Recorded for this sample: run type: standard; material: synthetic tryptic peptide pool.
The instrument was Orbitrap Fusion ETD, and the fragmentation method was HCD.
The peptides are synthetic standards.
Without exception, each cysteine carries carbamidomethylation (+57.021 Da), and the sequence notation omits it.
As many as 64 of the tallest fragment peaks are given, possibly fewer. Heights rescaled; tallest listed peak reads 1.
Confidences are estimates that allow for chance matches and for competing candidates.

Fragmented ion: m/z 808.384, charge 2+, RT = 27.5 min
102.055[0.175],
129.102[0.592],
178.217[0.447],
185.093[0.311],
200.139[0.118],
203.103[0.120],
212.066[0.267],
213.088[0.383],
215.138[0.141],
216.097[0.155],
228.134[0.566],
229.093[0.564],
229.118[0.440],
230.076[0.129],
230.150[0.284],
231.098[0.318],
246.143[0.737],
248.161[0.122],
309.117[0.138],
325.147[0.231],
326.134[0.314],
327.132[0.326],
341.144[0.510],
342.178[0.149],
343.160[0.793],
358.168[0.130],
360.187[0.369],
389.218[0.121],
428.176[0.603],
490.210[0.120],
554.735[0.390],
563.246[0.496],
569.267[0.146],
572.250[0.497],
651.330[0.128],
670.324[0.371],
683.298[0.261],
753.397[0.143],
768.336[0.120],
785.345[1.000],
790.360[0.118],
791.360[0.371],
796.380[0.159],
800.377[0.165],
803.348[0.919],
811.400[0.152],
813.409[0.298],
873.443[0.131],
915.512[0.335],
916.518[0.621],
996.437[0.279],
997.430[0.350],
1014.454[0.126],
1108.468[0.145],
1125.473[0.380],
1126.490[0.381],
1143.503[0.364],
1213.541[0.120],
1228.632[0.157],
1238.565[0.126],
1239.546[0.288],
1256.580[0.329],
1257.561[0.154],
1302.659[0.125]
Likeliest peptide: ETNTKNDPNELNNL (strong)
Theoretical neutral mass: 1614.7485 Da
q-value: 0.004
Observed mass: 1614.753 Da
Residues the ladder does not order: E1-T2, N3-D7, P8-N9, N13-L14
Peak labels:
a1	102.055
a2	203.103
b2-H2O	213.088
internal-TN	216.097
y2-H2O	228.134
internal-NN	229.093
y2-NH3	229.118
internal-ND	230.076
internal-TK	230.150
b2	231.098
y2	246.143
b3-H2O	327.132
internal-PNE	341.144
y3-H2O	342.178
y3-NH3	343.160
internal-KND	358.168
y3	360.187
b4-H2O	428.176
b10-H2O^2	563.246
b10^2	572.250
b6-H2O	670.324
b7-H2O	785.345
y7-NH3	796.380
b7	803.348
y7	813.409
b9-H2O	996.437
b9-NH3	997.430
b9	1014.454
b10-H2O	1125.473
b10-NH3	1126.490
b10	1143.503
b11-H2O	1238.565
b11-NH3	1239.546
b11	1256.580